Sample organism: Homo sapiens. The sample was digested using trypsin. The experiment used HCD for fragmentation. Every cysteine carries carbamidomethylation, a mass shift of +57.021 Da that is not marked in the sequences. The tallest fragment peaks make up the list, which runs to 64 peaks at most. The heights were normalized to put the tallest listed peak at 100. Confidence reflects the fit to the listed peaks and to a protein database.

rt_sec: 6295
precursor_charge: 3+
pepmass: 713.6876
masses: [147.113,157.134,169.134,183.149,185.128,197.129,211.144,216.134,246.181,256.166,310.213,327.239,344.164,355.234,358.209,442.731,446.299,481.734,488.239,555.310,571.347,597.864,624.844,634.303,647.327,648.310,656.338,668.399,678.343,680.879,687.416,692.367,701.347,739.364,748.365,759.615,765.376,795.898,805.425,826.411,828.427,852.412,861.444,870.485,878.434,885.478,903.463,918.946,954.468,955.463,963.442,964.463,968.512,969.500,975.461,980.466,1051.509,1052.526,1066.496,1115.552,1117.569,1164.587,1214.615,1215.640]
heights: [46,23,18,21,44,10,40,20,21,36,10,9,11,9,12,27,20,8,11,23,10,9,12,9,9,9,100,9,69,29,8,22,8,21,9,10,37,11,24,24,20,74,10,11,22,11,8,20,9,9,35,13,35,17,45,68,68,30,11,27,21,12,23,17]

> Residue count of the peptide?
20 amino acid residues.

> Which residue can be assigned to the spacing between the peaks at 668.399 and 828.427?
Taking the difference yields 160.028, in agreement with cysteine (C) with carbamidomethylation, residue mass 160.031.

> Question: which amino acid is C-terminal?
Lysine [K].

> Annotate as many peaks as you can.
y1 147.113
y6 678.343
y7 765.376
y8 852.412
y9 980.466
y10 1051.509
y11 1164.587
b2 185.128
b3 256.166
b4 355.234
b6 555.310
b7 668.399
b8 828.427
b9 975.461
y9-NH3 963.442
y9-H2O++ 481.734
a2 157.134
a4 327.239

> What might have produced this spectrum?
IAAVEALCM[Oxidation]LAQSSPSFAEK
Match confidence: very strong

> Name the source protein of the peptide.
Integrator complex subunit 4 (INTS4, Q96HW7), residues 392 to 411.

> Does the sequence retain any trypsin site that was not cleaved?
Count: 0.

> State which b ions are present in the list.
b2, b3, b4, b6, b7, b8 and b9.

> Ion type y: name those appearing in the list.
y1, y6, y7, y8, y9, y10 and y11.